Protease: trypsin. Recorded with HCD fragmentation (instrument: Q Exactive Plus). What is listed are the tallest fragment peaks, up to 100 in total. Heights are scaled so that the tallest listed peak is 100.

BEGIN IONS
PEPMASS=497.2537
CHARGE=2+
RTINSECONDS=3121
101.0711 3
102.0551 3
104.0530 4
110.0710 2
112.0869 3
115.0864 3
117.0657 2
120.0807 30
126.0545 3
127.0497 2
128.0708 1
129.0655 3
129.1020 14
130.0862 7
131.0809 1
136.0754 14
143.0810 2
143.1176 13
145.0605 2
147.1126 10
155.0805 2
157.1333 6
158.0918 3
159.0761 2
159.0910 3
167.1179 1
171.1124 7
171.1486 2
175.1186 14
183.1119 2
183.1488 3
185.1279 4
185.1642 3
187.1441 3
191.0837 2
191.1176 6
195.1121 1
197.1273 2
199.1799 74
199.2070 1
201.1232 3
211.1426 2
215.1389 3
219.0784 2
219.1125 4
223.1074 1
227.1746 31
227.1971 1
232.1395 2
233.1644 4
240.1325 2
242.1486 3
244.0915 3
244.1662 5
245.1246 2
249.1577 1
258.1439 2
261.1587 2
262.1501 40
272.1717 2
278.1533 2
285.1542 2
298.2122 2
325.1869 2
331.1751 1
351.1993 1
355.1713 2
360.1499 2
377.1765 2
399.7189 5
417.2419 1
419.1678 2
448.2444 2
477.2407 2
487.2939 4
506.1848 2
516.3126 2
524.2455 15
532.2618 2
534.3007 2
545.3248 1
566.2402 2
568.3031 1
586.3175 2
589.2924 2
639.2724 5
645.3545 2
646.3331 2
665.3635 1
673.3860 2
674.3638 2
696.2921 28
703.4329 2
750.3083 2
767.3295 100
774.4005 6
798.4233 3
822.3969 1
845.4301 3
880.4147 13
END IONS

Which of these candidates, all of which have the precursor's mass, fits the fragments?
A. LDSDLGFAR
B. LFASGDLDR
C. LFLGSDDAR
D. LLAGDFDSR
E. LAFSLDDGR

Choice D (LLAGDFDSR).

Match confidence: 99%
Interpreted peaks: int. AG-28 101.0711; Imm-R-17 112.0869; Imm-F 120.0807; int. AG 129.0655; int. LA-28 157.1333; y1-17 158.0918; y1 175.1186; int. LA 185.1279; a2 199.1799; b2 227.1746; int. LAG 242.1486; int. AGD 244.0915; y2-17 245.1246; y2 262.1501; b3 298.2122; y3-17 360.1499; y3 377.1765; y4 524.2455; y5 639.2724; y6 696.2921; y7-17 750.3083; y7 767.3295; y8 880.4147